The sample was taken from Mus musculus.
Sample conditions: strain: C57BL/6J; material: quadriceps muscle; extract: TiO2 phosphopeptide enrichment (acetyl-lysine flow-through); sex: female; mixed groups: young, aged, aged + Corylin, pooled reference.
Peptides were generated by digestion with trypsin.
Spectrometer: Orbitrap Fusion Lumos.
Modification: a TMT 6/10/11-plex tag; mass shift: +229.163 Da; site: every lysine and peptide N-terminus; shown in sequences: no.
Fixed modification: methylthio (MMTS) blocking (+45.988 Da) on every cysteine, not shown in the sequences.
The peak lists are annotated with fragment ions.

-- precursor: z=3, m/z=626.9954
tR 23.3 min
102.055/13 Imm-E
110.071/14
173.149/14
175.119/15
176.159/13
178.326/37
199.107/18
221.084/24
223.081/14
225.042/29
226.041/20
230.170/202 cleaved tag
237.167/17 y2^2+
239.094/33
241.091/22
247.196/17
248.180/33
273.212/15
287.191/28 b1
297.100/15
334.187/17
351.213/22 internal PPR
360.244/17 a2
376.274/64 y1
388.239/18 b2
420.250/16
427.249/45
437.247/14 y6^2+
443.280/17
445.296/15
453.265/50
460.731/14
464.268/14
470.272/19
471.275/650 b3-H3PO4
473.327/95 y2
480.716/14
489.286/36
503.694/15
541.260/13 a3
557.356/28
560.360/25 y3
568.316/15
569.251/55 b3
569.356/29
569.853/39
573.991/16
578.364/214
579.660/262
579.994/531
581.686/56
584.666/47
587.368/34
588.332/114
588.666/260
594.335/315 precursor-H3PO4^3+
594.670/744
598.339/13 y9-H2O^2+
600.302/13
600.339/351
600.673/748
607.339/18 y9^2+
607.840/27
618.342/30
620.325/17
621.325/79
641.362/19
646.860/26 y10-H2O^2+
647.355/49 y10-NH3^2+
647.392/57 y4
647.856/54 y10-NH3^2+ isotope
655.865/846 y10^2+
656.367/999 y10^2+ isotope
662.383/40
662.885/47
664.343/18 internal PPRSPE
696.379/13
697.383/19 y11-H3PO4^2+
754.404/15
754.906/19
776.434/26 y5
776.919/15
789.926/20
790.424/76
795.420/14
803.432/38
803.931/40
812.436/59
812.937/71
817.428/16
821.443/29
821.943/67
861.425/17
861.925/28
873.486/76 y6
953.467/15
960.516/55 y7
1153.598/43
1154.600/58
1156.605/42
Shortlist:
1. GTT(+79.97)PPRSPESSPK | high
Chemical formula: C72[13C]8H134N19[15N]2O28P
Calculated mass: 1877.9654 Da
Precursor mass error: -0.5 ppm
Intensity explained: 43%
From protein: Junctophilin-1 (Jph1, Q9ET80)
Protein positions: 459-471
Observed mass: 1877.964 Da
Stretches of unproven order: P5-R6